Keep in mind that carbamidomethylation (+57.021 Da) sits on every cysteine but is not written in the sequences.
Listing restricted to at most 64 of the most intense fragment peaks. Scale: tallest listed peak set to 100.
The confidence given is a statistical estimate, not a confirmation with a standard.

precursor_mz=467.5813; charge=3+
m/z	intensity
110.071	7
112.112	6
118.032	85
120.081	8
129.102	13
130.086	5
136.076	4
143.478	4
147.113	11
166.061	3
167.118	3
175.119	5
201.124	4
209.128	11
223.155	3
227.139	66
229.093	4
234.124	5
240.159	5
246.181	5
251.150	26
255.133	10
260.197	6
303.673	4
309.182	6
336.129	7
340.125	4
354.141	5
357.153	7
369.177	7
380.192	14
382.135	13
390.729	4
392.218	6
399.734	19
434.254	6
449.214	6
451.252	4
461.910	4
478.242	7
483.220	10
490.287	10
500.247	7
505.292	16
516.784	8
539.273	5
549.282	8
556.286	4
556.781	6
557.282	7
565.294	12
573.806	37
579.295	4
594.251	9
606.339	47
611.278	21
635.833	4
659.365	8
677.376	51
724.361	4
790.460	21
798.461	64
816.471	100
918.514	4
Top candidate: [Delta:H(2)C(2)]-DLNNQLATAMRK
Conf.: good, 85%
Other candidates: none in contention
Modified residues: an acetaldehyde adduct on the N-terminus
Theoretical neutral mass: 1399.7242 Da
Backbone bonds with an ion: 9 of 11
Source protein: Mitotic chromosome and X-chromosome-associated protein mix-1 (mix-1, Q09591)
Measured neutral mass: 1399.722 Da
Order taken from the database: D1-L2, M10-R11
Fragment annotation: 129.102 y1-H2O | 130.086 y1-NH3 | 147.113 y1 | 227.139 a2 | 229.093 int. NN | 255.133 b2 | 303.673 y5++ | 357.153 int. NNQ | 369.177 b3 | 434.254 y3 | 451.252 y8-NH3++ | 461.910 parent-NH3+++ | 483.220 b4 | 505.292 y4 | 516.784 y9++ | 565.294 y10-NH3++ | 573.806 y10++ | 594.251 b5-NH3 | 606.339 y5 | 611.278 b5 | 659.365 y6-H2O | 677.376 y6 | 724.361 b6 | 790.460 y7 | 918.514 y8

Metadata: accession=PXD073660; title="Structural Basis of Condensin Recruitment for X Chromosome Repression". Sample organism: Caenorhabditis elegans. The sample: treatment: BS3 cross-linking; dose: 0.5 mM BS3; extract: in-gel trypsin digest of cross-linked bands. Digestion of the proteins employed trypsin. The instrument used was Orbitrap Ascend.